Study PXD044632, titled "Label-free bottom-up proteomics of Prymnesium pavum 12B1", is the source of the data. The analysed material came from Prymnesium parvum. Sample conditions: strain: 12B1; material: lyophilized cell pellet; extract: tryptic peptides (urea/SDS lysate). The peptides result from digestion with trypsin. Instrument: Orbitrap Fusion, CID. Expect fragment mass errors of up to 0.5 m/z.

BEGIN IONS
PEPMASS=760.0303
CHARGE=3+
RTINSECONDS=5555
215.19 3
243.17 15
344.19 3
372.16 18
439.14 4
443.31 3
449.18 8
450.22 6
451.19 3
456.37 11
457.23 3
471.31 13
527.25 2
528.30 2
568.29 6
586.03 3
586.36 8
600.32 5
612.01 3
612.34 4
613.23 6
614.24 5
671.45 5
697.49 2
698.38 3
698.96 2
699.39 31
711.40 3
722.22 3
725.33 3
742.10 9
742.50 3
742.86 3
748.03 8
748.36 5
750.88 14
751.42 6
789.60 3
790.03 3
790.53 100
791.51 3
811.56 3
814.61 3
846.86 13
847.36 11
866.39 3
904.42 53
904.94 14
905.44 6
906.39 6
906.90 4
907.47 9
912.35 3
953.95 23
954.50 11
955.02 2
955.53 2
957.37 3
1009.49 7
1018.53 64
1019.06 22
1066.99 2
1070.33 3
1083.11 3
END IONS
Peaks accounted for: 742.10 y12++; 790.53 y13++; 846.86 y14++; 904.42 y15++; 953.95 y16++; 1018.53 y17++; 1083.11 y18++; 243.17 b2; 372.16 b3; 471.31 b4; 586.36 b5; 699.39 b6; 568.29 b5-H2O; 215.19 a2; 344.19 a3; 443.31 a4
Putative IDs: {"LEEVDIPTC(cam)EEVAKEDVFR": 0.90}
Formula: C98H156N24O36S | Precursor mass error: -6.3 ppm | Intensity explained: 59% | Taxon: Prymnesium parvum | Order not fixed by the main ion series: T8-R19